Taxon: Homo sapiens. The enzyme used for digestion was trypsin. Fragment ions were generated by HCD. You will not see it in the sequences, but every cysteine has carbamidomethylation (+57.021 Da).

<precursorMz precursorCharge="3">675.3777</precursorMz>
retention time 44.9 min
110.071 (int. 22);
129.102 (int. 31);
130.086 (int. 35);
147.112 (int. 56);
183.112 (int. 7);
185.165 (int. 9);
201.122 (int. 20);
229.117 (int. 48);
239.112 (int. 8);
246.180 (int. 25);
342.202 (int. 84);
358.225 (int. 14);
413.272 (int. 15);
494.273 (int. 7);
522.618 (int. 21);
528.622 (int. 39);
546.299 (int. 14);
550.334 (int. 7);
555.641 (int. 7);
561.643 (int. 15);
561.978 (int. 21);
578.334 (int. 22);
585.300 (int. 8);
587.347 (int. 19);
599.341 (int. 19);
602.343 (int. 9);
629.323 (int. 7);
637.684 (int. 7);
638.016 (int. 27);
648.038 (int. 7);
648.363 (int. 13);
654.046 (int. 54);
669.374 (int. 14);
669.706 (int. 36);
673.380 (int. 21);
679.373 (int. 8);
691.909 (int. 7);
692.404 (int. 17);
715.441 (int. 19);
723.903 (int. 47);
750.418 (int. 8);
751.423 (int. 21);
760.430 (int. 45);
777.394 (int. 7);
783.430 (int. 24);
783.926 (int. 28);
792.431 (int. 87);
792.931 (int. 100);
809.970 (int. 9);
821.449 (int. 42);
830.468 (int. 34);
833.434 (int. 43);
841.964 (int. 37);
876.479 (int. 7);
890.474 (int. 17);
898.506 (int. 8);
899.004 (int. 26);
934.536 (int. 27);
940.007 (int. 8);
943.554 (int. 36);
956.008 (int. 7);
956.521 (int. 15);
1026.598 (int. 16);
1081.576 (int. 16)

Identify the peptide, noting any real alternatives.
LDLVHTAALM[Oxidation]LDKNNLVK, probability 99%

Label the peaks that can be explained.
immonium H 110.071, y1-H2O 129.102, y1-NH3 130.086, y1 147.112, a2 201.122, b2 229.117, internal-HT 239.112, y2 246.180, b3 342.202, y6++ 358.225, a5 550.334, y15+++ 561.643, y15+++ M+1 561.978, b5 578.334, y5 587.347, y16+++ 599.341, y10++ 602.343, y17+++ 637.684, parent-CH4SO+++ 654.046, parent-H2O+++ 669.374, parent-NH3+++ 669.706, y12++ 673.380, b6 679.373, y6 715.441, y13++ 723.903, b7 750.418, y14-CH4SO++ 760.430, y14-H2O++ 783.430, y14-NH3++ 783.926, y14++ 792.431, y14++ M+1 792.931, y15-CH4SO++ 809.970, b8 821.449, y7 830.468, b15++ 833.434, y15++ 841.964, y16++ 898.506, b9 934.536, y8 943.554, y17++ 956.008, y9-CH4SO 1026.598, b10 1081.576